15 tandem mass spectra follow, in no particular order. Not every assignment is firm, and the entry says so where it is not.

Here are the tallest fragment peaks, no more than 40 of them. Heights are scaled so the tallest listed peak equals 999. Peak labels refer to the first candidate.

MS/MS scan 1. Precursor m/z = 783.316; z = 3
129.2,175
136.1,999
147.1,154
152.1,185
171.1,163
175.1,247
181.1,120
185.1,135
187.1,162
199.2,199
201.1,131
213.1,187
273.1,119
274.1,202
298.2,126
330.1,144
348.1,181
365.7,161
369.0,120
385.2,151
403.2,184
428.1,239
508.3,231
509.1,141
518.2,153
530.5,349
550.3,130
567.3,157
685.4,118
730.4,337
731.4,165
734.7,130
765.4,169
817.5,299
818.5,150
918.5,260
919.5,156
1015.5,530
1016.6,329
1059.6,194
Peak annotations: nothing assigned
Ranking: none found

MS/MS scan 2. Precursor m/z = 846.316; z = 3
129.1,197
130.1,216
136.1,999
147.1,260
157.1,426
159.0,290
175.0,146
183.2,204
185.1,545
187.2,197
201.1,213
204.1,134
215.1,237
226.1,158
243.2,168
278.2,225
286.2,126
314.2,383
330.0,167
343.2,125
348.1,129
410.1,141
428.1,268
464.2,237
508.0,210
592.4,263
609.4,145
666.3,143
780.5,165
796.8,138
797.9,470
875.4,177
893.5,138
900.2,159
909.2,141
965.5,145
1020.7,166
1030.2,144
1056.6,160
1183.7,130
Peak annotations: nothing assigned
Ranking: unknown

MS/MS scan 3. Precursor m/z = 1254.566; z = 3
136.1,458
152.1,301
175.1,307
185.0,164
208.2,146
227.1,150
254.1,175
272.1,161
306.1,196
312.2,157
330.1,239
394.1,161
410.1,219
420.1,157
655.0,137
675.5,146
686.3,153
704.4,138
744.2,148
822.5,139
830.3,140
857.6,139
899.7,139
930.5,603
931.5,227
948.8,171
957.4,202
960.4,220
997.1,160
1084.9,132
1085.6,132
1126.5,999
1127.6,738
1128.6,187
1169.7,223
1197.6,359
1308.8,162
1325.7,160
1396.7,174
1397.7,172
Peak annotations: nothing assigned
Ranking: no confident match

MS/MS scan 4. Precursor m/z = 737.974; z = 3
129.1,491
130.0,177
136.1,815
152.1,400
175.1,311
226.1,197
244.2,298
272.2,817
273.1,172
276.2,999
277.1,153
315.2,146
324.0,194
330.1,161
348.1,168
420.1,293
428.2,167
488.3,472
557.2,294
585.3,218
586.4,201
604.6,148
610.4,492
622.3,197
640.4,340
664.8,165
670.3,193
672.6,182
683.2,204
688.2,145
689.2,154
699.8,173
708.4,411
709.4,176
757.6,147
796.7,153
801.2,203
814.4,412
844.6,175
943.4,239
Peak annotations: nothing assigned
Ranking: unassigned

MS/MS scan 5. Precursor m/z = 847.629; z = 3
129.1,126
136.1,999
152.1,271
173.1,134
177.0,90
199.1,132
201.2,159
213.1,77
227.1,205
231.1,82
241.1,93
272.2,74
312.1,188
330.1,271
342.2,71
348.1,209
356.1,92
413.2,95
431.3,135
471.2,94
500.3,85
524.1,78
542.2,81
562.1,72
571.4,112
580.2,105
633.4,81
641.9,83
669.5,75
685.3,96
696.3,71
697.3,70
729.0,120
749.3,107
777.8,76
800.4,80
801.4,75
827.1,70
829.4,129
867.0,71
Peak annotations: nothing assigned
Ranking: not identified

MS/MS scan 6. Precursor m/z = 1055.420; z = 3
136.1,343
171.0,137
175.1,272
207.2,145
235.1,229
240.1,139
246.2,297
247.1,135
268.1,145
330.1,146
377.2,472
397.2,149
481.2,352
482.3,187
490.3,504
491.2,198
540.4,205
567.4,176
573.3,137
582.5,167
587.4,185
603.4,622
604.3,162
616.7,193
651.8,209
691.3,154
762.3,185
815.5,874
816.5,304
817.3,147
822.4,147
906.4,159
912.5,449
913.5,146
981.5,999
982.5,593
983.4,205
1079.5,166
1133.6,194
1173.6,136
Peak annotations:
y1	175.1
y2	246.2
y3	377.2
y4	490.3
y5	603.4
y7	815.5
y8	982.5
y9	1079.5
y9^2	540.4
y21^2	1173.6
b4	481.2
b6	691.3
b7	762.3
b9	906.4
y9-H3PO4	981.5
y4 isotope	491.2
y5 isotope	604.3
y7 isotope	816.5
y8 isotope	983.4
Ranking:
#1 DMPHPLAGSSS[Phospho]EEAVGGDST[Phospho]PS[Phospho]PDLLMAR | outside chance, 20%
#2 DMPHPLAGSS[Phospho]SEEAVGGDST[Phospho]PS[Phospho]PDLLMAR | outside chance, 20%
#3 DMPHPLAGSS[Phospho]S[Phospho]EEAVGGDSTPS[Phospho]PDLLMAR | outside chance, 15%
#4 DMPHPLAGSSS[Phospho]EEAVGGDS[Phospho]TPS[Phospho]PDLLMAR | outside chance, 10%
#5 other | outside chance, 35%
The site of the modification is ambiguous.

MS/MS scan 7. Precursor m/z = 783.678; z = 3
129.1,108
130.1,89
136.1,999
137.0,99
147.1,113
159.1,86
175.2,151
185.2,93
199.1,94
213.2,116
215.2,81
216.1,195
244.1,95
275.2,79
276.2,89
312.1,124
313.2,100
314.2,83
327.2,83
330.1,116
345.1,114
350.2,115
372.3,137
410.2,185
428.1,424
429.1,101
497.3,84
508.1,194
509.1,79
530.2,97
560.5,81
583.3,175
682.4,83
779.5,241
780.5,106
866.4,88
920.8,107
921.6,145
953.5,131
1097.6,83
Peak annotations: nothing assigned
Ranking: unknown

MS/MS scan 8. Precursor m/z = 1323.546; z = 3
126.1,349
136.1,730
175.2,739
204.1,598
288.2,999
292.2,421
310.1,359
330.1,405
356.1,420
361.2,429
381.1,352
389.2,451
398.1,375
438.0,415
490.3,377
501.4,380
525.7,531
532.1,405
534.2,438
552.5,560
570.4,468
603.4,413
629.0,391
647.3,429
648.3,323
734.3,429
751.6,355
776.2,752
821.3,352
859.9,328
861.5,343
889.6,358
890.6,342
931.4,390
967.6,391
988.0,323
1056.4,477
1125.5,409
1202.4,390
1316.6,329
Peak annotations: nothing assigned
Ranking: no reliable match

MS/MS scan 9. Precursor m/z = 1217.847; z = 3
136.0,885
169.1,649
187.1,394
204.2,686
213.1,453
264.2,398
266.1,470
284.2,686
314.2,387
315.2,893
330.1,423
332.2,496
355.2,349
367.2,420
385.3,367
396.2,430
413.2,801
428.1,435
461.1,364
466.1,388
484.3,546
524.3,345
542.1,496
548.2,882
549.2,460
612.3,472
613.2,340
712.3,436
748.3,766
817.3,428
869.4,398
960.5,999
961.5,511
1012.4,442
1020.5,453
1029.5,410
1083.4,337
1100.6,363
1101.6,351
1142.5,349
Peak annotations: nothing assigned
Ranking: no confident match

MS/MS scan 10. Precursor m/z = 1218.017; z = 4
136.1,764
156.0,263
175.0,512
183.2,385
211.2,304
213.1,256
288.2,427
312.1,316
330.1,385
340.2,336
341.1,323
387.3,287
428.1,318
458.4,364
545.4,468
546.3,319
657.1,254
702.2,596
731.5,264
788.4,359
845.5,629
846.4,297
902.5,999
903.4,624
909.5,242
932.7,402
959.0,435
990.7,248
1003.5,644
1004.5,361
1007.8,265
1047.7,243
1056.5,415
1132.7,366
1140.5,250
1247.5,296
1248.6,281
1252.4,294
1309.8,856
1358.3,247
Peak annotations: nothing assigned
Ranking: unassigned

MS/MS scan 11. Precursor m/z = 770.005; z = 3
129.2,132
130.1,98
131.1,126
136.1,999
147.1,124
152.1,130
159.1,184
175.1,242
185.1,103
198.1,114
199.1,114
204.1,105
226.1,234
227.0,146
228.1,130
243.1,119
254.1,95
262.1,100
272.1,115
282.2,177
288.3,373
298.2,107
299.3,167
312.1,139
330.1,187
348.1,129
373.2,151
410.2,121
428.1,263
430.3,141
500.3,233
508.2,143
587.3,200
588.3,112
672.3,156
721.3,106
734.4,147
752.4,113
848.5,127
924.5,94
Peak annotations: nothing assigned
Ranking: unknown

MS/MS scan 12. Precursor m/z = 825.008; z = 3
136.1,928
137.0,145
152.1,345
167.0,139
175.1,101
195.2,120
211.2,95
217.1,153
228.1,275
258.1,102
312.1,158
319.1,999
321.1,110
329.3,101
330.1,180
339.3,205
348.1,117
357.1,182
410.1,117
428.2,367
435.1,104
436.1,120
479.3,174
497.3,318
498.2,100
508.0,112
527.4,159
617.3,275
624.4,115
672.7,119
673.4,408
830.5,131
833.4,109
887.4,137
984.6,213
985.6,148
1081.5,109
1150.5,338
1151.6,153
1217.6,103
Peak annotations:
y1	175.1
y6	617.3
y9	830.5
y10	887.4
y11	984.6
y14^2	673.4
b4	357.1
b6^2	258.1
y12-H3PO4^2	527.4
y14-H3PO4^2	624.4
b4-H2O	339.3
b6-H2O	497.3
a3	228.1
b6-H2O isotope	498.2
y11 isotope	985.6
Ranking:
#1 ASPTGTPGT[Phospho]T[Phospho]PPPS[Phospho]PGGGVGGAAWR | outside chance, 35%
#2 ASPTGT[Phospho]PGTT[Phospho]PPPS[Phospho]PGGGVGGAAWR | outside chance, 25%
#3 AS[Phospho]PTGTPGTT[Phospho]PPPS[Phospho]PGGGVGGAAWR | outside chance, 15%
#4 ASPTGT[Phospho]PGT[Phospho]TPPPS[Phospho]PGGGVGGAAWR | outside chance, 5%
#5 other | outside chance, 20%
The site of the modification is ambiguous.

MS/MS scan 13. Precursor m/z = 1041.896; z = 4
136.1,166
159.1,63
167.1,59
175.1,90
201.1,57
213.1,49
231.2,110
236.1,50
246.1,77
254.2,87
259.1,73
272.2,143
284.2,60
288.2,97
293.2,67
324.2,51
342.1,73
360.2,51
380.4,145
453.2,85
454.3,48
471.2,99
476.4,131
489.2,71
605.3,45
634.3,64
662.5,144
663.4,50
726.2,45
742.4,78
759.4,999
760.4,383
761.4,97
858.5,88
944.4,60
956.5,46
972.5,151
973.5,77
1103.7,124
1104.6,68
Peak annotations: nothing assigned
Ranking: none found

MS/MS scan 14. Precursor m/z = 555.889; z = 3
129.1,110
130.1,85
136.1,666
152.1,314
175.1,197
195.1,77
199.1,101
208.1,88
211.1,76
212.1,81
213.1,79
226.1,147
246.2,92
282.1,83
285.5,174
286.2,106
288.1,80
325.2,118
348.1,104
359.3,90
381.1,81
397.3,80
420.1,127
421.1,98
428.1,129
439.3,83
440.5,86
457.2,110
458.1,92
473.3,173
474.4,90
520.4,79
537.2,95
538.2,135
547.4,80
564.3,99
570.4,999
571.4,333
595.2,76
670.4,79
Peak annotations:
y1	175.1
y2	246.2
y3	359.3
y4	473.3
y5	570.4
b2	282.1
y5 isotope	571.4
Ranking:
#1 NS[Phospho]SGSSESS[Phospho]LPNLAR | outside chance, 30%
#2 NS[Phospho]SGSSES[Phospho]SLPNLAR | outside chance, 20%
#3 NSS[Phospho]GSSESS[Phospho]LPNLAR | outside chance, 5%
#4 NS[Phospho]SGS[Phospho]SESSLPNLAR | outside chance, 5%
#5 other | uncertain, 40%
The site of the modification is ambiguous.

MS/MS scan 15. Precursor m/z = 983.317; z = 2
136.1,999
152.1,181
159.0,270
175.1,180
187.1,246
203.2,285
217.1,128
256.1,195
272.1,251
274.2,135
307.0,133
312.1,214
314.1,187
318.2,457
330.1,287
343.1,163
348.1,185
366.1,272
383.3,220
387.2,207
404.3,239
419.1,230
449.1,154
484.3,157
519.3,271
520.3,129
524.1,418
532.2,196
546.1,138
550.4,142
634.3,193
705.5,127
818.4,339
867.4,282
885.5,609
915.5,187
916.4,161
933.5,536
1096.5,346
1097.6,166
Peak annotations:
y3	404.3
y4	519.3
y5	634.3
b2	187.1
b3	274.2
y3-NH3	387.2
y7-H3PO4	818.4
y8-H3PO4	933.5
y9-H3PO4	1096.5
b3-H2O	256.1
b4-H3PO4	343.1
a2	159.0
imm(Y)	136.1
y9-H3PO4 isotope	1097.6
Ranking:
#1 DASS[Phospho]DSEYDS[Phospho]DDDRTK | favoured, 70%
#2 DASSDS[Phospho]EYDS[Phospho]DDDRTK | outside chance, 15%
#3 DAS[Phospho]SDSEYDS[Phospho]DDDRTK | outside chance, 10%
The site of the modification is ambiguous.
Protein match: Eukaryotic translation initiation factor 5B (Eif5b, Q05D44)

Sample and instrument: Biological source: Mus musculus. Instrument used: Orbitrap Fusion Lumos. Fragment masses are of low resolution, good to about 0.5 m/z.